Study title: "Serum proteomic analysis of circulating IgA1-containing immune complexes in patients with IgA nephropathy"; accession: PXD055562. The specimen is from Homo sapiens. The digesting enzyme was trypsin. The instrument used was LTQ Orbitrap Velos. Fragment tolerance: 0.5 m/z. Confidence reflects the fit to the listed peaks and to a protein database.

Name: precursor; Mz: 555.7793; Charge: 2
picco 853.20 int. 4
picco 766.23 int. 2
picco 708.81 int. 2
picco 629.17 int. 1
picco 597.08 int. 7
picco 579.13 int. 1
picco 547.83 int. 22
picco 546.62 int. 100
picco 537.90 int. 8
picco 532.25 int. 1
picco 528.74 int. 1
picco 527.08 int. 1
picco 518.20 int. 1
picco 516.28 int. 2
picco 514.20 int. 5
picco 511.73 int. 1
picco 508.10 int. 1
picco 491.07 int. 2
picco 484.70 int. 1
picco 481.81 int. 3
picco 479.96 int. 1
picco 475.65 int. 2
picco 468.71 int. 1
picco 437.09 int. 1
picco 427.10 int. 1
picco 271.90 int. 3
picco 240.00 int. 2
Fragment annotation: {"y2 +PR": 271.90, "y4 +EL": 514.20, "y6 +HD": 766.23, "y7 +S": 853.20, "y8++ +K": 491.07, "b5": 597.08, "b2-H2O": 240.00, "precursor-H2O++": 546.62}
Candidate sequences: {"EKSHDELPR": 0.99}
Chemical formula: C46H75N15O17; Monoisotopic mass: 1109.5465 Da; Error: -2.2 ppm; Matched intensity: 71%; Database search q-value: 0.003; Protein match: Apolipoprotein B-100 (APOB, P04114); Protein positions: 3236-3244; Protein's organism: Homo sapiens; Specificity: one end was not made by the enzyme; Residues whose order the peaks leave open: H4-D5, E6-L7, P8-R9